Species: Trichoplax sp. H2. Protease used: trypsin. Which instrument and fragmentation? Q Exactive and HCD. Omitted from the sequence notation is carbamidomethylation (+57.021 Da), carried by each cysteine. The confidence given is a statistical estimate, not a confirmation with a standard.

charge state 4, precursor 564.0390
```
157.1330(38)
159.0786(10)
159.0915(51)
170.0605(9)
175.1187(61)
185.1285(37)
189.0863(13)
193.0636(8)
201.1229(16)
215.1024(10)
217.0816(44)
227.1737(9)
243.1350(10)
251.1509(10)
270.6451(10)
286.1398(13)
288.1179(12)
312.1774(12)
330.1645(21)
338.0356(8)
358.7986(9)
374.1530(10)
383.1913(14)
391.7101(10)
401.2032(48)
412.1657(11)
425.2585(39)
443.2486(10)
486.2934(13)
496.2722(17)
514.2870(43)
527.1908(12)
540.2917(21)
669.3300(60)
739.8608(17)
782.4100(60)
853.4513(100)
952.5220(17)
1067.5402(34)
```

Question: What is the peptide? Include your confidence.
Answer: LASEILMQNWDVALEDLHR
Chance of being right: 99%

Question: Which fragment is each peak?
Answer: 157.1330 = a2; 159.0915 = W immonium; 175.1187 = y1; 185.1285 = b2; 189.0863 = int(SE-CO); 215.1024 = int(DV); 217.0816 = int(SE); 227.1737 = int(IL); 243.1350 = int(EI); 251.1509 = int(LH); 270.6451 = y4^2; 286.1398 = int(DVA); 288.1179 = int(ASE); 312.1774 = y2; 330.1645 = int(SEI); 383.1913 = b4-H2O; 391.7101 = y6^2; 401.2032 = b4; 425.2585 = y3; 443.2486 = int(SEIL); 486.2934 = a5; 496.2722 = b5-H2O; 514.2870 = b5; 540.2917 = y4; 669.3300 = y5; 739.8608 = y12-NH3^2; 782.4100 = y6; 853.4513 = y7; 952.5220 = y8; 1067.5402 = y9